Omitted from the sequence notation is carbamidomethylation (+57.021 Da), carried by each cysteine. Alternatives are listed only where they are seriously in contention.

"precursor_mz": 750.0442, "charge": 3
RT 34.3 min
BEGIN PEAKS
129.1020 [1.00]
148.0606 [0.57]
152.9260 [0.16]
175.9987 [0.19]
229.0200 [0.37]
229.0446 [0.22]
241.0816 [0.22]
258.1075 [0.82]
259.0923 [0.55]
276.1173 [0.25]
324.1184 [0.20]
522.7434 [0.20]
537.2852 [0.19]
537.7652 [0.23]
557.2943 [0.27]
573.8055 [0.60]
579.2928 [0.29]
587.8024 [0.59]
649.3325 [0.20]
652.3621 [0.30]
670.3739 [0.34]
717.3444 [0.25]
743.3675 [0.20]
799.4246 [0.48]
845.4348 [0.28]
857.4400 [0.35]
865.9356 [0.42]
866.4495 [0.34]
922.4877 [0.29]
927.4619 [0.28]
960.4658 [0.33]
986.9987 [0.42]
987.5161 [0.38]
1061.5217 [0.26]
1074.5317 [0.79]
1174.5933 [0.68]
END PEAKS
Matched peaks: 148.0606 is y1, 258.1075 is y2-H2O, 259.0923 is y2-NH3, 276.1173 is y2, 522.7434 is b9-NH3^2, 537.7652 is y9^2, 557.2943 is internal-PTKET, 579.2928 is b10-NH3^2, 587.8024 is b10^2, 670.3739 is internal-PTKETI, 717.3444 is b6, 845.4348 is b7, 857.4400 is b15-NH3^2, 865.9356 is b15^2, 922.4877 is b16^2, 960.4658 is b8, 986.9987 is b17^2, 1061.5217 is b9, 1074.5317 is y9, 1174.5933 is b10
Ranking:
* KTETQEKN(+0.98)TLPTKETIEQE - 0.98
Elemental formula: C94H158N24O39 | Theoretical neutral mass: 2247.1118 Da | Share of listed intensity explained: 61% | Cleavages seen: 9 of 18 | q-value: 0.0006 | Protein: Thymosin beta-10 (TMSB10, P63313) | Residues: 20-38 | Species: Homo sapiens | Order taken from the database: K1-E6, P11-T15

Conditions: The analysed material came from Homo sapiens. Experimental condition: material: frontal cortex; clinical group: Alzheimer's disease. The protein sample was treated with Lys-N for digestion. The instrument in this experiment was Orbitrap Eclipse; ions were fragmented by HCD.